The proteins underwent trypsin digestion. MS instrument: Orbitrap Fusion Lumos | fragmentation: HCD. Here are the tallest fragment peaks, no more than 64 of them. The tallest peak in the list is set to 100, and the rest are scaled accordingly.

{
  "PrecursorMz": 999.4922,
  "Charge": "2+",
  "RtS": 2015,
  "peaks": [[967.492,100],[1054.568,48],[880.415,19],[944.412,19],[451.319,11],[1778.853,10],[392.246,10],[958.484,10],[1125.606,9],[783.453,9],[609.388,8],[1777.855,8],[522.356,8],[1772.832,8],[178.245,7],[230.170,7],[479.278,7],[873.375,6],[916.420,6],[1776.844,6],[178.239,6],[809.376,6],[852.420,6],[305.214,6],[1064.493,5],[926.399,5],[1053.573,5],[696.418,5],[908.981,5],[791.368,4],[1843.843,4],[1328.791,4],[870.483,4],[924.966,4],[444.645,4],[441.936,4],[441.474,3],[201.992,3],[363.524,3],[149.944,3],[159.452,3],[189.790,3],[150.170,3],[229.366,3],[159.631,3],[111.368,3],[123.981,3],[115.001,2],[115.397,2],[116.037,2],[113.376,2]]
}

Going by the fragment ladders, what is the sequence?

The precursor sits at m/z 999.4922 with charge 2+, so the neutral mass is 1996.970 Da.

Here is the y series, read from the C-terminus and starting from water plus a proton (19.018):
y1 451.319: +432.301 = K(+304.21)
y2 522.356: +71.037 = A
y3 609.388: +87.032 = S
y4 696.418: +87.030 = S
y5 783.453: +87.035 = S
y6 870.483: +87.030 = S
y8 1054.568: +184.085 = maybe P + S; order not shown
y9 1125.606: +71.038 = A
Remainder from the last y ion to MH+: 872.37 = a stretch of undetermined residues

b ladder (N-terminus first), start = proton (1.007):
b1 392.246: +391.239 = S with the terminal +304.21
b2 479.278: +87.032 = S
b 873.375: +394.097 = a stretch of undetermined residues
b 944.412: +71.037 = A

That gives [TMTpro]-SS<394.097>A<184.085>SSSSAK[TMTpro]; these steps do not settle the rest.

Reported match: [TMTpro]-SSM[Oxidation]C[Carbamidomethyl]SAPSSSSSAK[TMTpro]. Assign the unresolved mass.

394.097 Da is M[Oxidation]C[Carbamidomethyl]S, whose residues add up to 394.098.
184.085 Da is PS, whose residues add up to 184.085.
Whole peptide: calculated 1996.969 Da, measured 1996.970.

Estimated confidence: near certain, 99%
Explained peaks: 451.319 (y1); 522.356 (y2); 609.388 (y3); 696.418 (y4); 783.453 (y5); 870.483 (y6); 1054.568 (y8); 1125.606 (y9); 392.246 (b1); 479.278 (b2); 873.375 (b5); 944.412 (b6); 809.376 (b5-CH4SO); 880.415 (b6-CH4SO); 926.399 (b6-H2O); 1064.493 (b8-CH4SO); 916.420 (a6); 967.492 (precursor-CH4SO 2+); 305.214 (whole tag)